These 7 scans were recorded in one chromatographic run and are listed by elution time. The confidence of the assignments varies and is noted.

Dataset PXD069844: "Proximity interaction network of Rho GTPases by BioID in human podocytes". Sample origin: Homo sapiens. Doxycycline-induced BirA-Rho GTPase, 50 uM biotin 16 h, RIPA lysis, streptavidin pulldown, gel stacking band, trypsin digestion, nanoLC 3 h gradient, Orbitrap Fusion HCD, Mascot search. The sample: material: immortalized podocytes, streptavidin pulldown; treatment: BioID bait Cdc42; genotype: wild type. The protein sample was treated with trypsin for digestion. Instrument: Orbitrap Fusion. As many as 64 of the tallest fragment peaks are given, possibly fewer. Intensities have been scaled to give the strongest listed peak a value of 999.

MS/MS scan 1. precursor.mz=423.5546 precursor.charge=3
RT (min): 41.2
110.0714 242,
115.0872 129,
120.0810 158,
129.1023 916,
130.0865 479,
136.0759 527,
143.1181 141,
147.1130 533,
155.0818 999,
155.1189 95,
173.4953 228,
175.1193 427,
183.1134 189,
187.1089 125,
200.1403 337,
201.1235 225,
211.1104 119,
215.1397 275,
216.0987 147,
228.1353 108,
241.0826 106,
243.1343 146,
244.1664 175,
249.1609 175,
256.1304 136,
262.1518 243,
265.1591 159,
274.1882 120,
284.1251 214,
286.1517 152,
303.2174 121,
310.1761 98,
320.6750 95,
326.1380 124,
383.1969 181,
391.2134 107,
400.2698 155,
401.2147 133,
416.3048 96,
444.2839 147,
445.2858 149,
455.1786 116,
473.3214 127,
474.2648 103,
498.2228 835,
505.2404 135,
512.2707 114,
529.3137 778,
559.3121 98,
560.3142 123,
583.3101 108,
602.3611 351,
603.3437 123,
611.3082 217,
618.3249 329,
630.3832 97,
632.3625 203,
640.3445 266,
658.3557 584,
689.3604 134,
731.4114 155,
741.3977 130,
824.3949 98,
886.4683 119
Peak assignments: 129.1023 y1-H2O | 130.0865 y1-NH3 | 147.1130 y1 | 187.1089 y3^2 | 256.1304 a3 | 265.1591 y4^2 | 284.1251 b3 | 320.6750 y5-H2O^2 | 383.1969 b4 | 529.3137 y4 | 583.3101 a6 | 611.3082 b6 | 640.3445 y5-H2O | 658.3557 y5 | 886.4683 y7
Ranking:
* [Formyl]-ASPVVEERPEK, probability 0.80
* AS[Formyl]PVVEERPEK, probability 0.05

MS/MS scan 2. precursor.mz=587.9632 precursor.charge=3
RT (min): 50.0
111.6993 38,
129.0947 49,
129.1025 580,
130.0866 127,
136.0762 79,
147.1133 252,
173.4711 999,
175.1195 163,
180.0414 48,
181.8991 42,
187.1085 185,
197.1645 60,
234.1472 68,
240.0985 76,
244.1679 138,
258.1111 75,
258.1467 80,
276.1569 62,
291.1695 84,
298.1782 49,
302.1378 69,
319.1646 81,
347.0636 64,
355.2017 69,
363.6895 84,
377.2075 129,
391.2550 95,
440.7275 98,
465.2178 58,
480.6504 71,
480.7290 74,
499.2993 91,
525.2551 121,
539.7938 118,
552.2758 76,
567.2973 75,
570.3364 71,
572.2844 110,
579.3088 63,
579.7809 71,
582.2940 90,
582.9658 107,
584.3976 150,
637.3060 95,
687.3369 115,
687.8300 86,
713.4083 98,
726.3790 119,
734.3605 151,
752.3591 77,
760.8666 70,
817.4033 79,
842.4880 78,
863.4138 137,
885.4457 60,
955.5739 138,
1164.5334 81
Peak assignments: 129.1025 y1-H2O | 130.0866 y1-NH3 | 147.1133 y1 | 258.1467 y2-H2O | 276.1569 y2 | 291.1695 b5-NH3^2 | 377.2075 y3 | 499.2993 b4 | 525.2551 y8^2 | 572.2844 b9^2 | 582.2940 precursor-NH3^3 | 687.3369 y11-H2O^2 | 687.8300 y11-NH3^2 | 734.3605 y6 | 760.8666 y12^2 | 817.4033 y13^2 | 863.4138 y7 | 1164.5334 y9
Ranking:
* KIEQVDK[Carboxymethyl]EDEITEK, probability 0.75

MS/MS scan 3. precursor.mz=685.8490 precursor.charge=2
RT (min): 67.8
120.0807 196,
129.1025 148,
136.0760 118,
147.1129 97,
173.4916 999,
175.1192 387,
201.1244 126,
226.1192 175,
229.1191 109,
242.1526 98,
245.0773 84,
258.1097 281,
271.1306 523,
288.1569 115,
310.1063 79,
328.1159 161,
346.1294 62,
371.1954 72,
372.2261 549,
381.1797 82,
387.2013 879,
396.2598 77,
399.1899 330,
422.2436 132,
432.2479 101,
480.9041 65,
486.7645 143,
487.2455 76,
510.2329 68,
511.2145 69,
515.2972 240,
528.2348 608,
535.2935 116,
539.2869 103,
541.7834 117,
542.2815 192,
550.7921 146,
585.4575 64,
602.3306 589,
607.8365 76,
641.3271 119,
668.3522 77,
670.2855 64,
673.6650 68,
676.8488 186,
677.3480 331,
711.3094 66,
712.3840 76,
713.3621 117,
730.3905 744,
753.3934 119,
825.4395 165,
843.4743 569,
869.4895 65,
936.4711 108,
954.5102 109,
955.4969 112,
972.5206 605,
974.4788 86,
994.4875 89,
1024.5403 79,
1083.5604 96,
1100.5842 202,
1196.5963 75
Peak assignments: 175.1192 y1 | 242.1526 int IQ | 258.1097 int QE | 271.1306 b2 | 371.1954 a3 | 381.1797 b3-H2O | 387.2013 y3 | 399.1899 b3 | 422.2436 y7^2 | 486.7645 y8^2 | 511.2145 b4-NH3 | 515.2972 y4 | 528.2348 b4 | 541.7834 y9-H2O^2 | 542.2815 y9-NH3^2 | 550.7921 y9^2 | 602.3306 y5 | 641.3271 b5 | 676.8488 precursor-H2O^2 | 677.3480 precursor-NH3^2 | 712.3840 y6-H2O | 713.3621 y6-NH3 | 730.3905 y6 | 843.4743 y7 | 954.5102 y8-H2O | 955.4969 y8-NH3 | 972.5206 y8 | 1083.5604 y9-NH3 | 1100.5842 y9 | 1196.5963 b10
Ranking:
* [Formyl]-EIQELQSKPDR, probability 0.85
Modifications: formylation on the N-terminus; Intensity explained: 63%

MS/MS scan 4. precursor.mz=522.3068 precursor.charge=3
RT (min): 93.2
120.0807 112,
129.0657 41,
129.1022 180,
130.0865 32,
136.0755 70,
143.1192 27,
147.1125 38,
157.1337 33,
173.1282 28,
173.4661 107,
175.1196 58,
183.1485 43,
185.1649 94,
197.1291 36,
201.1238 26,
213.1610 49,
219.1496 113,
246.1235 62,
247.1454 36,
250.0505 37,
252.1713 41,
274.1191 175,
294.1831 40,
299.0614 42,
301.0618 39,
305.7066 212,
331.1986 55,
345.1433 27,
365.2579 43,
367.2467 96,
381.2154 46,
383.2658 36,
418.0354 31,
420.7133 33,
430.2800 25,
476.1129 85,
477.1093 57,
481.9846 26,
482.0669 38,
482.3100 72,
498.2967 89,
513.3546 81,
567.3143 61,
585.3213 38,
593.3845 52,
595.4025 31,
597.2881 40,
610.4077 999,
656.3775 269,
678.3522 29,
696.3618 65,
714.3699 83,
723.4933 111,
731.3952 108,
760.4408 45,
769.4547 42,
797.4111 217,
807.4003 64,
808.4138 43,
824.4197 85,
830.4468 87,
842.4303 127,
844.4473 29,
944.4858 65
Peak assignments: 129.1022 y1-H2O | 130.0865 y1-NH3 | 147.1125 y1 | 252.1713 b2-H2O | 305.7066 y5^2 | 345.1433 int SEQ | 365.2579 b3-H2O | 367.2467 int PLR | 383.2658 b3 | 498.2967 b4 | 513.3546 y4 | 567.3143 b5-H2O | 585.3213 b5 | 593.3845 y5-NH3 | 610.4077 y5 | 696.3618 b6-H2O | 714.3699 b6 | 723.4933 y6 | 824.4197 b7-H2O | 842.4303 b7
Ranking:
* [Formyl]-LKLDSEQLPLRPK, probability 0.90
Modifications: formylation on the N-terminus; Intensity explained: 47%

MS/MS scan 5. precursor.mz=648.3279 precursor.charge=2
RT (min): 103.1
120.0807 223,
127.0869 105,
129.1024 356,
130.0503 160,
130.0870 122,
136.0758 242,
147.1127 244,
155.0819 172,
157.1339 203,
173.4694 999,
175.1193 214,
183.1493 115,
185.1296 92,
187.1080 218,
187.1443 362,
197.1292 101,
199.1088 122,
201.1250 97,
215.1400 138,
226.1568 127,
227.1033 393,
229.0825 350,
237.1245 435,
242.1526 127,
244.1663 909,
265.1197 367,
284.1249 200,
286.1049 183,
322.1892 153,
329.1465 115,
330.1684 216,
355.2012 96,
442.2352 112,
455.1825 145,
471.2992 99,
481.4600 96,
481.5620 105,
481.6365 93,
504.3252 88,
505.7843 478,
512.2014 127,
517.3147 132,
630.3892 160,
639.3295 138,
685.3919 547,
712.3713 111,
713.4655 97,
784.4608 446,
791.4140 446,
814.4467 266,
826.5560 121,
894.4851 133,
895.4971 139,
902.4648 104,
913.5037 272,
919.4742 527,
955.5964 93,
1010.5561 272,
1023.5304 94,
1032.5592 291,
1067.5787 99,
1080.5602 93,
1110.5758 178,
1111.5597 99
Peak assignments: 129.1024 y1-H2O | 130.0870 y1-NH3 | 147.1127 y1 | 226.1568 y2-H2O | 229.0825 b2 | 244.1663 y2 | 284.1249 int EGP | 286.1049 b3 | 329.1465 int DVN | 442.2352 int DVNL | 471.2992 y4 | 505.7843 y9^2 | 512.2014 b5 | 639.3295 precursor-H2O^2 | 685.3919 y6 | 784.4608 y7 | 895.4971 y8-H2O | 913.5037 y8 | 1010.5561 y9 | 1067.5787 y10
Ranking:
* [Formyl]-AEGPEVDVNLPK, probability 0.85
Modifications: formylation on the N-terminus; Intensity explained: 38%

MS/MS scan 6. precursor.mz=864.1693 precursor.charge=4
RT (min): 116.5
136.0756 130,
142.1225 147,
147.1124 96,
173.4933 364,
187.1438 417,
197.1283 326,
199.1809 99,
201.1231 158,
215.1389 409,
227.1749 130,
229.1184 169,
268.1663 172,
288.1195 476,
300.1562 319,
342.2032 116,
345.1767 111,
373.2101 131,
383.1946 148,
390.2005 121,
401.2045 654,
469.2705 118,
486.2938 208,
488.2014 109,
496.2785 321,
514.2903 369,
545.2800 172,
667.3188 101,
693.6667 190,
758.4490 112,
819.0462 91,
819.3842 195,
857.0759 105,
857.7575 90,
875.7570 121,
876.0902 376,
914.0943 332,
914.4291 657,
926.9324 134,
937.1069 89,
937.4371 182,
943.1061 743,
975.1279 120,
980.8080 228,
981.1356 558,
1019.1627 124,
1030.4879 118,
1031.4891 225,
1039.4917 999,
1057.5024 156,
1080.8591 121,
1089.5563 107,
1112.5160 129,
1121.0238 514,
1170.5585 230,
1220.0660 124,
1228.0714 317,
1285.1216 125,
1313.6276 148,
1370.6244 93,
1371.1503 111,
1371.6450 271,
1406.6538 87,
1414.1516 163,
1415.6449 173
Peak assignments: 136.0756 imm Y | 147.1124 y1 | 187.1438 a2 | 197.1283 b2-H2O | 199.1809 int LL-CO | 201.1231 int LS | 215.1389 b2 | 227.1749 int LL | 229.1184 int DL | 268.1663 b3-H2O | 288.1195 int TAD | 300.1562 int ADL | 342.2032 int DLL | 373.2101 a4 | 383.1946 b4-H2O | 390.2005 y3 | 401.2045 b4 | 486.2938 a5 | 496.2785 b5-H2O | 514.2903 b5 | 545.2800 y9^2 | 667.3188 y11^2 | 758.4490 y6 | 819.0462 y20^3 | 819.3842 y20^3 M+1 | 875.7570 y22^3 | 914.0943 y23^3 | 914.4291 y23^3 M+1 | 926.9324 y15^2 | 943.1061 y24^3 | 980.8080 y25^3 | 981.1356 y25^3 M+1 | 1030.4879 y17-H2O^2 | 1039.4917 y17^2 | 1089.5563 y9 | 1112.5160 y18-NH3^2 | 1121.0238 y18^2 | 1170.5585 y19^2 | 1228.0714 y20^2 | 1370.6244 y23^2 | 1414.1516 y24^2
Ranking:
* ITADLLSN[Deamidated]GIDVYPQKEFDEDSEDRLVNEK, probability 0.85
Modifications: deamidation on N8; Intensity explained: 75%

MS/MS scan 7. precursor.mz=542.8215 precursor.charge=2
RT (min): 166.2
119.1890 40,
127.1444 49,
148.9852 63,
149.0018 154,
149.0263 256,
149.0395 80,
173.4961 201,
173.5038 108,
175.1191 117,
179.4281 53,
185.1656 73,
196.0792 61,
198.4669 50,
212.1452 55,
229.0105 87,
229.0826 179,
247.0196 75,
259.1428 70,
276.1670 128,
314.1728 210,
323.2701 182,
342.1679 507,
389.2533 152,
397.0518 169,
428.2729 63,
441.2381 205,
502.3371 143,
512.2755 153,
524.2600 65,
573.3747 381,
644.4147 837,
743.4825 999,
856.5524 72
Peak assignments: 175.1191 y1 | 229.0826 b2 | 259.1428 y2-NH3 | 276.1670 y2 | 314.1728 a3 | 342.1679 b3 | 389.2533 y3 | 441.2381 b4 | 502.3371 y4 | 512.2755 b5 | 573.3747 y5 | 644.4147 y6 | 743.4825 y7
Ranking:
* [Formyl]-EAIVAALLTR, probability 0.90
Modifications: formylation on the N-terminus; Intensity explained: 68%